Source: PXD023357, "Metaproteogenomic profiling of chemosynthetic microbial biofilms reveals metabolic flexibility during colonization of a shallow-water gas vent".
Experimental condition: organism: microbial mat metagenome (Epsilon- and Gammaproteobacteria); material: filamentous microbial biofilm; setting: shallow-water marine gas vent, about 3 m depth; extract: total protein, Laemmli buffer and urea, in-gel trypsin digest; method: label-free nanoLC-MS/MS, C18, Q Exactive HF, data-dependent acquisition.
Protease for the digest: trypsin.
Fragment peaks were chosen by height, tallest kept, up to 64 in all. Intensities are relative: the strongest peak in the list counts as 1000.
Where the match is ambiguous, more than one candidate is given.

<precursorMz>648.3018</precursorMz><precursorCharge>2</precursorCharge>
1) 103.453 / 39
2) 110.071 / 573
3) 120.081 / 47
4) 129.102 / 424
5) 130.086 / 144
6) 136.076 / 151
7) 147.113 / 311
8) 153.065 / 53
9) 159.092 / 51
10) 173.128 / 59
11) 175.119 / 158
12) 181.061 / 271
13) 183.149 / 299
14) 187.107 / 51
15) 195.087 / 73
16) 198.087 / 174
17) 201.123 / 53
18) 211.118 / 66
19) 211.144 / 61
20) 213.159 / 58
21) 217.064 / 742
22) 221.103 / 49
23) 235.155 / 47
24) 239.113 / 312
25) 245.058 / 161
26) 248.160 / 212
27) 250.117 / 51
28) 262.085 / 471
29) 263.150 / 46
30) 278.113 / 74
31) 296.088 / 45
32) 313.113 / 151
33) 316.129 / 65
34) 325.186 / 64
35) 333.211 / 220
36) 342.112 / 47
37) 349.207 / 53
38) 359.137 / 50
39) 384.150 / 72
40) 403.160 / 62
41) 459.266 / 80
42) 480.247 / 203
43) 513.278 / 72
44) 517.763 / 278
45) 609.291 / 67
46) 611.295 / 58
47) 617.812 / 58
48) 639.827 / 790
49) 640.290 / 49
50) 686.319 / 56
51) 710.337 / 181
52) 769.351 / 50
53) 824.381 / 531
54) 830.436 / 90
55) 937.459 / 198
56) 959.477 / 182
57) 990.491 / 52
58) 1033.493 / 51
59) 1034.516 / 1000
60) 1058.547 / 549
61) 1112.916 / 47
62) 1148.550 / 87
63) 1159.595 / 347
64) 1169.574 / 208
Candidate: M(ox)NPINTEMTTK (50%); alternatively M(ox)NPLNTEMTTK (50%)
These differ only by I and L, which have the same mass.
Observed mass: 1294.589 Da
Peak labels (best match): [(1034.516, "y(9)"), (824.381, "y(7)"), (262.085, "b(2)"), (129.102, "y(1)-18"), (147.113, "y(1)"), (517.763, "y(9)^2"), (248.160, "y(2)"), (480.247, "y(4)"), (937.459, "y(8)"), (710.337, "y(6)"), (198.087, "b(2)-64"), (245.058, "b(2)-17"), (130.086, "y(1)-17"), (1148.550, "y(10)"), (609.291, "y(5)"), (325.186, "internal NPI"), (686.319, "internal PINTEM"), (349.207, "y(3)"), (359.137, "b(3)"), (342.112, "b(3)-17")]